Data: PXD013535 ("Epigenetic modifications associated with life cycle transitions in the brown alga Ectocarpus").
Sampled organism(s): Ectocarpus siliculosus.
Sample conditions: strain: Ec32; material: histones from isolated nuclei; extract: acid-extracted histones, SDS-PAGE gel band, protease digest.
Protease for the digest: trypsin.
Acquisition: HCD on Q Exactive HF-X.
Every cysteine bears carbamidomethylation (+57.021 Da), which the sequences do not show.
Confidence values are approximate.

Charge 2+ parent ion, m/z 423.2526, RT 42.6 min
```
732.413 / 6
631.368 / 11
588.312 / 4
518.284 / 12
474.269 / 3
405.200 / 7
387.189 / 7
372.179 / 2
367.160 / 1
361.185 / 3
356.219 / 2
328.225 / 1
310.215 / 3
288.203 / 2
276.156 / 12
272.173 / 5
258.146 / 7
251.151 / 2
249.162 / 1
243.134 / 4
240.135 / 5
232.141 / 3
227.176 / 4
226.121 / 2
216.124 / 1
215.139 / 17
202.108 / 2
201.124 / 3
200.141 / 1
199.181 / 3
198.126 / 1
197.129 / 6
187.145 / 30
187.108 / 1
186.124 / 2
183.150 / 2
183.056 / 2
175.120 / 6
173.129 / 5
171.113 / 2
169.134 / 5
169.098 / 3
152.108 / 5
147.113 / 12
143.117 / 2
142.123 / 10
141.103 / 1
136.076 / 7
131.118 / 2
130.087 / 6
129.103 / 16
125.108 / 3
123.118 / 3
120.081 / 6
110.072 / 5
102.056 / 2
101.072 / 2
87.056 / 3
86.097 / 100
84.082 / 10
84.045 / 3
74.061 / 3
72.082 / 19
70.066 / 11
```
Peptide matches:
1. LTILEEK, near certain
Chemical formula: C38H68N8O13; Monoisotopic mass: 844.4906 Da; Error: +0.1 ppm; Explained intensity: 67%; Bond coverage: 6 of 6; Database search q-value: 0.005; Source protein: 40S ribosomal protein S4 (Esi_0162_0045, D7FLZ5); Residues: 246-252; Species: Ectocarpus siliculosus; Neutral mass: 844.491 Da; Residues whose order the peaks leave open: none
Assigned peaks: 86.097: L/I immonium, 187.145: a2, 215.139: b2, 129.103: y1-18, 518.284: y4, 276.156: y2, 147.113: y1, 631.368: y5, 84.082: K-17 immonium, 258.146: y2-18, 387.189: y3-18, 405.200: y3, 197.129: b2-18, 732.413: y6, 130.087: y1-17, 227.176: IL internal, 243.134: LE internal, 199.181: IL-28 internal, 84.045: E-18 immonium, 74.061: T immonium, 310.215: b3-18, 102.056: E immonium, 372.179: LEE internal, 356.219: ILE internal, 328.225: b3